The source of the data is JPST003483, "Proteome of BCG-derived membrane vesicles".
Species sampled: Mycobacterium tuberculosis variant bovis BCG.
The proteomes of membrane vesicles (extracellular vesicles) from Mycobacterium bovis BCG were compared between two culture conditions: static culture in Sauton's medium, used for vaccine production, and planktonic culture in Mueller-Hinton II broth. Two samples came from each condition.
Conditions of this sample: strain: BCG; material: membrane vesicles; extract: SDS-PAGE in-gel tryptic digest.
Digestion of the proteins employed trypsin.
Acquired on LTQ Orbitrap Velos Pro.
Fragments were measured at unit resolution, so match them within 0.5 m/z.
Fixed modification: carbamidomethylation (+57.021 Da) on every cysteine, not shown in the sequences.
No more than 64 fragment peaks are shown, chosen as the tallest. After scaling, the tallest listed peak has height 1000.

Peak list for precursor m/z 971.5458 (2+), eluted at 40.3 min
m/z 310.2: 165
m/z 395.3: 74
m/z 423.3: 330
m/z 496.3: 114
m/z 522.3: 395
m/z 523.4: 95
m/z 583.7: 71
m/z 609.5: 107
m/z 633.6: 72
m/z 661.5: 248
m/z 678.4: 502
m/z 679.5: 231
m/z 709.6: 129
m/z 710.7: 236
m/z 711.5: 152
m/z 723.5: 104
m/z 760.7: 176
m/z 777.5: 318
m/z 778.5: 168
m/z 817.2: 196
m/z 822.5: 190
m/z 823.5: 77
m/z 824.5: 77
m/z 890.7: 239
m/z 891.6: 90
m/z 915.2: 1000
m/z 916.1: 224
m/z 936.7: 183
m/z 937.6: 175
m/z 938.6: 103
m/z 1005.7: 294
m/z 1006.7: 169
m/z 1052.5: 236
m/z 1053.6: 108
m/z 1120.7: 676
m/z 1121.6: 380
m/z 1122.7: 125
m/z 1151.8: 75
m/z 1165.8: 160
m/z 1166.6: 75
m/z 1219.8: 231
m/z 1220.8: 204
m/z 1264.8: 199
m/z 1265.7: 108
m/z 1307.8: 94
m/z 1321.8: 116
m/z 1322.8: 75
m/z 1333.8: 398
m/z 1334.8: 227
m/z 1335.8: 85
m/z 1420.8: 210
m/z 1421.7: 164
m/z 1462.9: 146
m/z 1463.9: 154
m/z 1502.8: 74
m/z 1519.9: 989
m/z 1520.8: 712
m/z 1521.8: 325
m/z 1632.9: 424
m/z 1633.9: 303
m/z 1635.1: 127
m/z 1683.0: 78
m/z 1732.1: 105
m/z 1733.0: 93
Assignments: y17 2+ (915.2), y14 (1519.9), y14 13C (1520.8), y10 (1120.7), y6 (678.4), y15 (1632.9), y12 (1333.8), y4 (522.3), y10 13C (1121.6), y3 (423.3), y7 (777.5), y15 13C (1633.9), y9 (1005.7), y8 (890.7), b10 (1052.5), y11 (1219.8), y6 13C (679.5), y12 13C (1334.8), b14 (1420.8), y11 13C (1220.8), b12 (1264.8), y15 2+ (817.2), b8 (822.5), y14 2+ (760.7), b9 (937.6), y9 13C (1006.7), y7 13C (778.5), b3 (310.2), b14 13C (1421.7), y13 13C (1463.9), y13 (1462.9), b13 (1321.8), b12 13C (1265.7), b10 13C (1053.6), b6 (609.5), y16 (1732.1), b7 (723.5), b9 13C (938.6), y4 13C (523.4), y16 13C (1733.0), y8 13C (891.6), b16 (1683.0), b8 13C (823.5), b13 13C (1322.8), a4 (395.3)
Putative IDs:
#1 IPVIGENVDDIVGVVYLK (almost certain, 99%)
Monoisotopic mass: 1941.0823 Da; Share of listed intensity explained: 81%; Backbone bonds with an ion: 16 of 17; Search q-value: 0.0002; Species: Mycobacterium tuberculosis